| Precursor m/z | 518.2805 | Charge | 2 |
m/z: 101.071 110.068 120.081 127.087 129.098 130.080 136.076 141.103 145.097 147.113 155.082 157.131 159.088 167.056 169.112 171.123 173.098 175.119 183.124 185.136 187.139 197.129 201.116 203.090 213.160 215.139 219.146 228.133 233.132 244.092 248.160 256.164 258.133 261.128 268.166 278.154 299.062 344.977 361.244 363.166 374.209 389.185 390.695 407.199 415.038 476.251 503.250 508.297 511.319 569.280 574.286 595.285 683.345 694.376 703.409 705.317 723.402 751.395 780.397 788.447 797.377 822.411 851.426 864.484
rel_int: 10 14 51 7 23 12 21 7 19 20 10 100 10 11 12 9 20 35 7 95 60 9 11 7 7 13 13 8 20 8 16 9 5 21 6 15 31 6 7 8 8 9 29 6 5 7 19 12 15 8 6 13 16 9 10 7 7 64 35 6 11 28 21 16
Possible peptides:
- ALAPYLEMK (0.99)
Modifications: none
Elemental formula: C48H78N10O13S
Monoisotopic mass: 1034.5471 Da
Bond coverage: 6 of 8
Taxon: Gallus gallus
Neutral mass: 1034.546 Da
Order not shown by the fragments: A1-L2, Y5-L6
Identified fragments: y_1 = 147.113, y_2 = 278.154, y_3 = 407.199, y_5 = 683.345, y_6 = 780.397, y_6^2 = 390.695, y_7 = 851.426, b_3 = 256.164, y_2-17 = 261.128, y_3-18 = 389.185, y_4-17 = 503.250, a_2 = 157.131, int. PYL = 374.209, imm. Y = 136.076

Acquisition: The sample was sourced from Gallus gallus. Experimental condition: strain: specific-pathogen-free White Leghorn; material: spleen; time: 4 days post-infection. Digestion of the proteins employed trypsin. Acquisition instrument: Q Exactive.